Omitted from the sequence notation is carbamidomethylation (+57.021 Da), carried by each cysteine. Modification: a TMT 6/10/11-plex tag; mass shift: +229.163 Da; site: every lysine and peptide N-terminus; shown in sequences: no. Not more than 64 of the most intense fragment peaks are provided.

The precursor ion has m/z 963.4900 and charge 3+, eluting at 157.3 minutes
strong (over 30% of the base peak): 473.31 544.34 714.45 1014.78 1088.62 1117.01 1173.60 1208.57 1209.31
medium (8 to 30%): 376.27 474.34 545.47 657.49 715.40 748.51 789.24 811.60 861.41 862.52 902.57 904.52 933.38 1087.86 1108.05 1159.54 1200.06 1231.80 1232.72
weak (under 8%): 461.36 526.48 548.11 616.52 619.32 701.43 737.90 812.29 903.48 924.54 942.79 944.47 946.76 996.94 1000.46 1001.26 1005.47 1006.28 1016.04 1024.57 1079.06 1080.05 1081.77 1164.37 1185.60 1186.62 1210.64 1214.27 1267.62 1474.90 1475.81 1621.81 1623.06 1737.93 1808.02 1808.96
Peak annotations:
ion	m/z
y1 +K	376.27
y2 +P	473.31
y3 +A	544.34
y4 +I	657.49
y5 +G	714.45
y6 +F	861.41
y7 +Y	1024.57
y10 +DAG	1267.62
b2 +CA	461.36
b3 +S	548.11
b4 +A	619.32
b7 +GLL	902.57
b10 +DDV	1231.80
b12^2 +DQ	737.90
b13 +F	1621.81
b13^2	811.60
b15^2 +DA	904.52
b16^2 +G	933.38
b17^2 +Y	1014.78
b18^2 +F	1087.86
b21^2 +GIA	1208.57
b17-H2O^2	1005.47
b18-H2O^2	1079.06
b21-H2O^2 or b21-NH3^2	1200.06
y2 M+1	474.34
y3 M+1	545.47
y5 M+1	715.40
y6 M+1	862.52
b7 M+1	903.48
b10 M+1	1232.72
Peptide call: CASAGLLDDVDQFDAGYFGIAPK
Match probability: 0.99
Formula: C124[13C]8H200N28[15N]2O40S; Monoisotopic mass: 2887.4468 Da; Precursor error: +0.5 ppm; Matched intensity: 53%; Backbone bonds with an ion: 15 of 22; Protein's organism: Paratrimastix pyriformis; Measured neutral mass: 2887.448 Da; Termini: one end was not made by the enzyme; Residues whose order the peaks leave open: C1-A2, G5-L7, D8-V10, D11-Q12, D14-A15

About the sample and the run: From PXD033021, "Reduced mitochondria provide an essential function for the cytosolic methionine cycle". The sample is from Paratrimastix pyriformis. Sample details: material: cells; tmt channels: differential centrifugation subcellular fractions (LOPIT). The protease here was trypsin. Run on Orbitrap Fusion, fragmented with CID. The fragment scans are low resolution (about ±0.5 m/z).